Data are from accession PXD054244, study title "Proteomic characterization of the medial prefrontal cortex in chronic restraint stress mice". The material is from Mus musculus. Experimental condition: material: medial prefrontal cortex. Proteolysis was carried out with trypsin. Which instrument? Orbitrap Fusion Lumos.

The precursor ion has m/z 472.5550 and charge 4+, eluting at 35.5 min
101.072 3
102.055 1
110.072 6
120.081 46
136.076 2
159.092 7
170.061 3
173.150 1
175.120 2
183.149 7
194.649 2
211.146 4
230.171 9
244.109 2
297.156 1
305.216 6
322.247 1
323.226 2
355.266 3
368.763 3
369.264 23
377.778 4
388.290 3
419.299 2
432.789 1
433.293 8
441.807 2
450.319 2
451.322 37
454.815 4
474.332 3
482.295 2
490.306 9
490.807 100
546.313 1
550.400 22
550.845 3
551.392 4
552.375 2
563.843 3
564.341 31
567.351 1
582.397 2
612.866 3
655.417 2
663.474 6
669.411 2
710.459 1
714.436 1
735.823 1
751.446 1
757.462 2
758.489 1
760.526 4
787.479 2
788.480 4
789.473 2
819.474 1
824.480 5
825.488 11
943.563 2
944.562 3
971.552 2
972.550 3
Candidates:
* [+304.2071]-K[+304.2071]QDFPLVK[+304.2071] (prob. 99%)
Modified residues: a TMTpro tag on the N-terminus, a TMTpro tag on K1 and a TMTpro tag on K8 | Molecular formula: C70[13C]21H150N14[15N]6O21 | Precursor error: +5.2 ppm | Bonds covered: 7 of 7 | Protein: V-type proton ATPase subunit E 1 (Atp6v1e1, P50518) | Protein positions: 138-145 | Precursor neutral mass: 1886.191 Da
Peak labels:
ion	m/z
imm(Q)	101.072
imm(F)	120.081
int(PL-28)	183.149
int(PL)	211.146
tag ion	305.216
b1(2+)	369.264
b2(2+)	433.293
y1	451.322
b3-17(2+)	482.295
b3(2+)	490.807
b4(2+)	564.341
b5(2+)	612.866
y3	663.474
b6(2+)	669.411
y4	760.526